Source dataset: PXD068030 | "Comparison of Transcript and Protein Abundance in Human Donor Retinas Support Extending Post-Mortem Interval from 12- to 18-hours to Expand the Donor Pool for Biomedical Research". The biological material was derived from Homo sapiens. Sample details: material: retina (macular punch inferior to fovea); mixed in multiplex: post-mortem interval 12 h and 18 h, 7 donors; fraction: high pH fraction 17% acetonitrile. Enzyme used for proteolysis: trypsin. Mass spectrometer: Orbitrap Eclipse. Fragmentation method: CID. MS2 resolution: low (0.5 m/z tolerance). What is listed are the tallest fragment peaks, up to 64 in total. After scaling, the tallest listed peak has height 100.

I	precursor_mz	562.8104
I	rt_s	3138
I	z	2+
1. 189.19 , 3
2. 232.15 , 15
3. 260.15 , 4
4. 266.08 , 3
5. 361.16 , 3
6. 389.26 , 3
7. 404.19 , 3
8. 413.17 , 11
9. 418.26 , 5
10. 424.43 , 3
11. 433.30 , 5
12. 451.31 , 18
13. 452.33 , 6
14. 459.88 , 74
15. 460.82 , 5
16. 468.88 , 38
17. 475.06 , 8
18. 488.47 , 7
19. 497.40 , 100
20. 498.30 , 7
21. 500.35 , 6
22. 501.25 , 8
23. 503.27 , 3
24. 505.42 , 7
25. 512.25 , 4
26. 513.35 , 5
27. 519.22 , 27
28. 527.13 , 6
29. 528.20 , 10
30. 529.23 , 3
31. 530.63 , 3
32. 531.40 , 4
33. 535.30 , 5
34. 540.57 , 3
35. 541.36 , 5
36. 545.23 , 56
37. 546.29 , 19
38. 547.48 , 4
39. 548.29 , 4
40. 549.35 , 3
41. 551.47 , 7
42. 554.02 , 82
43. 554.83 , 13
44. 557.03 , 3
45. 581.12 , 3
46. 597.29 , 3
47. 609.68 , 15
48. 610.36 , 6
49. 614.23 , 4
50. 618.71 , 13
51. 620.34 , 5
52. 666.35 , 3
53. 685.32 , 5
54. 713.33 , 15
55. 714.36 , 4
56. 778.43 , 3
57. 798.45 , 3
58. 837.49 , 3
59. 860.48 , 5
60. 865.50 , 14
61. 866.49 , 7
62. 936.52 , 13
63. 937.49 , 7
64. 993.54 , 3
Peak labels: y2 at 189.19; y3 at 260.15; y5 at 404.19; b1 at 418.26; parent-H2O^2+ at 554.02; b5 at 778.43; b6 at 865.50; b6 M+1 at 866.49; b7 at 936.52; b7 M+1 at 937.49; b8 at 993.54
Rank 1: (tmtpro)-ISDTGSAGL (prob. 90%)
Chemical formula: C41[13C]7H82N10[15N]2O18 | Theoretical neutral mass: 1123.6046 Da | Intensity explained: 19% | Bond coverage: 6 of 8 | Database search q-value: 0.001 | Protein's organism: Homo sapiens | Measured neutral mass: 1123.606 Da | Order taken from the database: S2-T4